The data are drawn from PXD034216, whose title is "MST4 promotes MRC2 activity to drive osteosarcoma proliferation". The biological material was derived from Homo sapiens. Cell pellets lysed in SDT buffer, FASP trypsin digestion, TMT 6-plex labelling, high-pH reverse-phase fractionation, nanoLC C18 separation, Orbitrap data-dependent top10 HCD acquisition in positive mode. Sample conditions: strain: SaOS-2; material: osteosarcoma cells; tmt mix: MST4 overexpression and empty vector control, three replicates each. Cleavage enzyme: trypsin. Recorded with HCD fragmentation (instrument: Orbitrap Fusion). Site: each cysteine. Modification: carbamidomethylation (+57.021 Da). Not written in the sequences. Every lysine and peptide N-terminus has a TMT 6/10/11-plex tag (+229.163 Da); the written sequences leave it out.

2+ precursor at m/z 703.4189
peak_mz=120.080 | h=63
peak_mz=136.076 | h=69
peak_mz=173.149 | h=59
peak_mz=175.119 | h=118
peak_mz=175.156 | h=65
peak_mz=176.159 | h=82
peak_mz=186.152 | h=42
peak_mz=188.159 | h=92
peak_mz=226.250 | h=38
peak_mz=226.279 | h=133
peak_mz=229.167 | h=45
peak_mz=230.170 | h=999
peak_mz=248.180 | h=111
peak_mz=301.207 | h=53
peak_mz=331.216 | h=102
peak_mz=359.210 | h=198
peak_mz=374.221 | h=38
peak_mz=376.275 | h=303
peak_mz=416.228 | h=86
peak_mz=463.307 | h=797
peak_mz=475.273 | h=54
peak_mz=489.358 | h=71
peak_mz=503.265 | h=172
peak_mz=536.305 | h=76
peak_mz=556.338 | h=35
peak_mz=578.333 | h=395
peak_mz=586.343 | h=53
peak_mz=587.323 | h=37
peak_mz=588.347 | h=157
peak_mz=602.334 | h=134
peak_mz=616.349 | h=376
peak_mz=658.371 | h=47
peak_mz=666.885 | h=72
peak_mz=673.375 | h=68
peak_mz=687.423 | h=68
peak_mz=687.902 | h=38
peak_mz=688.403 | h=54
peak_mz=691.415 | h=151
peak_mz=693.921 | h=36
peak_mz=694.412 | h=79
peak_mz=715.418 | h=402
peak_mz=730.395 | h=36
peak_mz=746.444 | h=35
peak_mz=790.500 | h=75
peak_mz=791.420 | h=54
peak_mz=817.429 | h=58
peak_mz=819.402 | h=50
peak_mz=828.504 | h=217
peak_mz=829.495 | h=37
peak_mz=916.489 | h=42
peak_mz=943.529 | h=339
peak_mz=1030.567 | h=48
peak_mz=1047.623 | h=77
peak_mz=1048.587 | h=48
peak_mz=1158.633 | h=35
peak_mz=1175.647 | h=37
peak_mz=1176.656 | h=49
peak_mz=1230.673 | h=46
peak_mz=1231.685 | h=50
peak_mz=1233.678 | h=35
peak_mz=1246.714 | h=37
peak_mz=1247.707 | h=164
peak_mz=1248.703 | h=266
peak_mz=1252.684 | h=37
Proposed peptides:
1. EGSLVIN[Deamidated]SK, high, 99%
PTMs: deamidation on N7
Chemical formula: C56[13C]8H110N12[15N]2O20
Theoretical neutral mass: 1404.8230 Da
Precursor error: +0.2 ppm
Explained intensity: 60%
Cleavages seen: 7 of 8
Protein: FACT complex subunit SPT16 (SUPT16H, Q9Y5B9)
Protein's organism: Homo sapiens
Observed mass: 1404.823 Da
Residues whose order the peaks leave open: G2-S3
Interpreted peaks: 230.170: intact tag, 463.307: y2, 715.418: b5, 578.333: y3, 616.349: b4, 943.529: b7, 376.275: y1, 828.504: b6, 359.210: b1, 503.265: b3, 691.415: y4, 331.216: a1, 694.412: precursor-H2O^2+, 1047.623: y8, 687.423: a5, 475.273: a3, 1030.567: b8